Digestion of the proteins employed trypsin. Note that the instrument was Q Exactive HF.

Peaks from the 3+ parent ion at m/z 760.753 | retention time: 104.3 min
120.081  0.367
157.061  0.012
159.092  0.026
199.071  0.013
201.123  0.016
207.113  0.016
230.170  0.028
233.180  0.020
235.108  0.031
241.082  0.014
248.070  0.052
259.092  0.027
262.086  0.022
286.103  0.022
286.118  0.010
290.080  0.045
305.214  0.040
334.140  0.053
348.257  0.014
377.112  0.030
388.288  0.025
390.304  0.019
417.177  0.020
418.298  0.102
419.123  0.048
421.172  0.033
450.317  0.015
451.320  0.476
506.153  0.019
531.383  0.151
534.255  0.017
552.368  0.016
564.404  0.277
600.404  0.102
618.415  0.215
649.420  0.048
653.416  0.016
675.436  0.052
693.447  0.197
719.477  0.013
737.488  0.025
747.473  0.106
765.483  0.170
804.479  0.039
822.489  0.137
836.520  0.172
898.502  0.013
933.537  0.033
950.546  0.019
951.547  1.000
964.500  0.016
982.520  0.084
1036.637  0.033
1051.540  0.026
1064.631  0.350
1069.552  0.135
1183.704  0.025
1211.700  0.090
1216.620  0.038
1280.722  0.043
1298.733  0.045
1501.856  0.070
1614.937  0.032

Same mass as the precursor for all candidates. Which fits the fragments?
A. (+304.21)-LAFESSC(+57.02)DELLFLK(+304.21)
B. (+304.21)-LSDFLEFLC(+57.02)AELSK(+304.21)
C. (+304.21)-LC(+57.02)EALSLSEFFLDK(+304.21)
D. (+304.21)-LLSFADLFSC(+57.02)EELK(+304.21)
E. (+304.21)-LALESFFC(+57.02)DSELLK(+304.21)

It is D, (+304.21)-LLSFADLFSC(+57.02)EELK(+304.21).

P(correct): 99%
Assigned peaks:
- 120.081: immonium F
- 201.123: internal-LS
- 207.113: internal-SF-CO
- 235.108: internal-SF
- 241.082: internal-EE-H2O
- 248.070: internal-SC(+57.02)
- 259.092: internal-EE
- 262.086: internal-C(+57.02)E-CO
- 290.080: internal-C(+57.02)E
- 305.214: whole tag
- 334.140: internal-FAD
- 377.112: internal-SC(+57.02)E
- 390.304: a_1+
- 418.298: b_1+
- 419.123: internal-C(+57.02)EE
- 421.172: internal-SFAD
- 451.320: y_1+
- 506.153: internal-SC(+57.02)EE
- 531.383: b_2+
- 564.404: y_2+
- 600.404: b_3-H2O+
- 618.415: b_3+
- 675.436: y_3-H2O+
- 693.447: y_3+
- 737.488: a_4+
- 747.473: b_4-H2O+
- 765.483: b_4+
- 804.479: y_4-H2O+
- 822.489: y_4+
- 836.520: b_5+
- 933.537: b_6-H2O+
- 951.547: b_6+
- 964.500: y_5-H2O+
- 982.520: y_5+
- 1036.637: a_7+
- 1051.540: y_6-H2O+
- 1064.631: b_7+
- 1069.552: y_6+
- 1183.704: a_8+
- 1211.700: b_8+
- 1216.620: y_7+
- 1280.722: b_9-H2O+
- 1298.733: b_9+